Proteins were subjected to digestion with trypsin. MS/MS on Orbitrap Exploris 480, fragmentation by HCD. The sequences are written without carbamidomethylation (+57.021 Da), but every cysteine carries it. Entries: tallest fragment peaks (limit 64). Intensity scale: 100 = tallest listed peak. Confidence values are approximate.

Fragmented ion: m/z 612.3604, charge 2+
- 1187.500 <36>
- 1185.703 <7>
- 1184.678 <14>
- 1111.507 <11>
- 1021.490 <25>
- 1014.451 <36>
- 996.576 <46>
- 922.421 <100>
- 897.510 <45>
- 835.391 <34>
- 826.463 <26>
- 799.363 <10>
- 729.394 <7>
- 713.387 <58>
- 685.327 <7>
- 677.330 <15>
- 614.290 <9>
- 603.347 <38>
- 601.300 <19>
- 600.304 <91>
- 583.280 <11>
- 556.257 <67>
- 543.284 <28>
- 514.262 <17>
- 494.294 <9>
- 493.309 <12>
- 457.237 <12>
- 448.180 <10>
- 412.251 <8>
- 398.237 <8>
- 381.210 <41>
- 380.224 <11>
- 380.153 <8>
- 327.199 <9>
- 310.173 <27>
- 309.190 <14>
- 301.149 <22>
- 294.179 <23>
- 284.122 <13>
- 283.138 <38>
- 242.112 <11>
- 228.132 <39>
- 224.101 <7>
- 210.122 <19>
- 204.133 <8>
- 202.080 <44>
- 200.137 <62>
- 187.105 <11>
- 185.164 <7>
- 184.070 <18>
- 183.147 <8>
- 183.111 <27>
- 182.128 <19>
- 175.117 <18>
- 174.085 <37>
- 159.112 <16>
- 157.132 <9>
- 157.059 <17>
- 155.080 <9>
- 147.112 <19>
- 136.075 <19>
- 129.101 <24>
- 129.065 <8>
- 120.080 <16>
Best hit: QVVALIGPNGAGK
Estimated probability: 99%
Close rivals: none
PTMs: none
Molecular formula: C54H94N16O16
Mass error: +2.3 ppm
Share of listed intensity explained: 45%
Backbone bonds with an ion: 8 of 12
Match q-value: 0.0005
Observed mass: 1222.706 Da
Residues whose order the peaks leave open: Q1-V2, P8-A11
Identified fragments:
- 1187.500 <36> none
- 1185.703 <7> none
- 1184.678 <14> none
- 1111.507 <11> none
- 1021.490 <25> none
- 1014.451 <36> none
- 996.576 <46> y11
- 922.421 <100> none
- 897.510 <45> y10
- 835.391 <34> none
- 826.463 <26> y9
- 799.363 <10> none
- 729.394 <7> none
- 713.387 <58> y8
- 685.327 <7> none
- 677.330 <15> none
- 614.290 <9> none
- 603.347 <38> precursor-H2O(2+)
- 601.300 <19> none
- 600.304 <91> y7
- 583.280 <11> y7-NH3
- 556.257 <67> none
- 543.284 <28> y6
- 514.262 <17> none
- 494.294 <9> b5-NH3
- 493.309 <12> b5-H2O
- 457.237 <12> none
- 448.180 <10> none
- 412.251 <8> none
- 398.237 <8> b4
- 381.210 <41> b4-NH3
- 380.224 <11> b4-H2O
- 380.153 <8> none
- 327.199 <9> b3
- 310.173 <27> b3-NH3
- 309.190 <14> b3-H2O
- 301.149 <22> none
- 294.179 <23> none
- 284.122 <13> none
- 283.138 <38> none
- 242.112 <11> none
- 228.132 <39> b2
- 224.101 <7> none
- 210.122 <19> b2-H2O
- 204.133 <8> y2
- 202.080 <44> none
- 200.137 <62> a2
- 187.105 <11> y2-NH3
- 185.164 <7> none
- 184.070 <18> none
- 183.147 <8> none
- 183.111 <27> none
- 182.128 <19> none
- 175.117 <18> none
- 174.085 <37> none
- 159.112 <16> none
- 157.132 <9> none
- 157.059 <17> none
- 155.080 <9> internal GP
- 147.112 <19> y1
- 136.075 <19> none
- 129.101 <24> y1-H2O
- 129.065 <8> internal GA
- 120.080 <16> none
Likely also present: NSVSGTYGYFK (2+, m/z 611.79): 202.080 [b2], 294.179 [y2], 301.149 [b3], 457.237 [y3], 514.262 [y4], 835.391 [y7], 922.421 [y8], 1021.490 [y9]